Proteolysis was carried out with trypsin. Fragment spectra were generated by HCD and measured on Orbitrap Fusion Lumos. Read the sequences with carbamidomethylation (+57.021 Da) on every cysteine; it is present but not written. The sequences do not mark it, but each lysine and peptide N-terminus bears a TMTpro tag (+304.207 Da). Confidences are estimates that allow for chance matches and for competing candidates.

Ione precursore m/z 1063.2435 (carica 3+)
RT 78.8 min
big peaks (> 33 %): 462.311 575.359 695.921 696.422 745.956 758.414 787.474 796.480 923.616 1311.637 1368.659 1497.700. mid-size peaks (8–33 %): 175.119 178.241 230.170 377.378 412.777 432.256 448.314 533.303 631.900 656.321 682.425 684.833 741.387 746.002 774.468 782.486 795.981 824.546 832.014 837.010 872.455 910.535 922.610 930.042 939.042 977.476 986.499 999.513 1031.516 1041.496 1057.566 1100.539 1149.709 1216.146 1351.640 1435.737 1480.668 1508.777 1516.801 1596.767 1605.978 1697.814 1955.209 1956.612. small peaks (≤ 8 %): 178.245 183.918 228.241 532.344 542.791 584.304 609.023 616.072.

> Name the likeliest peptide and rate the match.
SKVPEIEVTVEGPNNNNPQTSAVR
ID confidence: 99%

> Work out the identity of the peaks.
y1 175.119, b2^2 412.777, y4 432.256, b3^2 462.311, y5 533.303, b5^2 575.359, PQTSAV internal 584.304, b6^2 631.900, y12^2 656.321, y13^2 684.833, b7^2 696.422, y7-NH3 741.387, b8^2 745.956, y7 758.414, b9-H2O^2 787.474, b9^2 796.480, b2 824.546, b10-H2O^2 837.010, y8 872.455, b11^2 910.535, b3 923.616, b12-H2O^2 930.042, b12^2 939.042, y9 986.499, parent-NH3^3 1057.566, y10 1100.539, b5 1149.709, y12 1311.637, y13-NH3 1351.640, y13 1368.659, y14-NH3 1480.668, y14 1497.700, y15 1596.767, y16 1697.814

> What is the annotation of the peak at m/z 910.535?
The peak at m/z 910.535 comes from b11^2, that is, the first 11 residues (SKVPEIEVTVE), charge 2+.

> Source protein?
General transcription factor II-I (GTF2I, P78347), residues 679 to 702.